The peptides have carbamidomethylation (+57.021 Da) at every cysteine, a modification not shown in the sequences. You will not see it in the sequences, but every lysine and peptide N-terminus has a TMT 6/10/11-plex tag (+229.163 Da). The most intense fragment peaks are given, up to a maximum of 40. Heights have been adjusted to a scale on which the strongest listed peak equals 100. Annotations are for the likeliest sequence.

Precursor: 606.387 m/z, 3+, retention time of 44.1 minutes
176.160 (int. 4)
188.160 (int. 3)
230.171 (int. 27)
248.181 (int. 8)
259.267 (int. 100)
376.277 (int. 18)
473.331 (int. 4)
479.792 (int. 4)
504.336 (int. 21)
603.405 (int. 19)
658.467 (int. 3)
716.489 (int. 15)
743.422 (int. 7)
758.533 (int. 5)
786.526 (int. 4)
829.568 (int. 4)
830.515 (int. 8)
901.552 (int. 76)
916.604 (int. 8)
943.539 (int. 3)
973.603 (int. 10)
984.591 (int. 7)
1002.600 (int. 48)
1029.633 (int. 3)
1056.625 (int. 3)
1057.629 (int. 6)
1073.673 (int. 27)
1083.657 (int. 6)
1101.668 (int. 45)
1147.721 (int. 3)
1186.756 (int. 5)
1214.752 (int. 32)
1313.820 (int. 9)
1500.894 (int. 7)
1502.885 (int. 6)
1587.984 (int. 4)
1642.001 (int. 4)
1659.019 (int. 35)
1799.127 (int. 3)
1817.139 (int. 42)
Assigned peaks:
- y1, 376.28
- y2, 504.34
- y3, 603.41
- y4, 716.49
- y6, 916.60
- b2, 658.47
- b4, 786.53
- b5, 901.55
- b6, 1002.60
- b7, 1101.67
- b8, 1214.75
- b9, 1313.82
- b6-H2O, 984.59
- b7-H2O, 1083.66
- a4, 758.53
- a7, 1073.67
- a8, 1186.76
- precursor, 1817.14
- cleaved tag, 230.17
Suggested sequence: AKGADTVLVQK
How sure: 0.99
Other possibilities: none in contention
Mods: only the fixed ones; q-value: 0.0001; Protein match: Cyclic-di-AMP phosphodiesterase GdpP (gdpP, P37484); Species: Bacillus subtilis; Measured neutral mass: 1816.139 Da

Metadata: Sample source (organism): Bacillus subtilis PY79. Sample details: strain: PY79; material: mature spores; extract: high pH reversed-phase peptide fraction; fraction: 6. Digestion protease: trypsin. Measured on Orbitrap Fusion.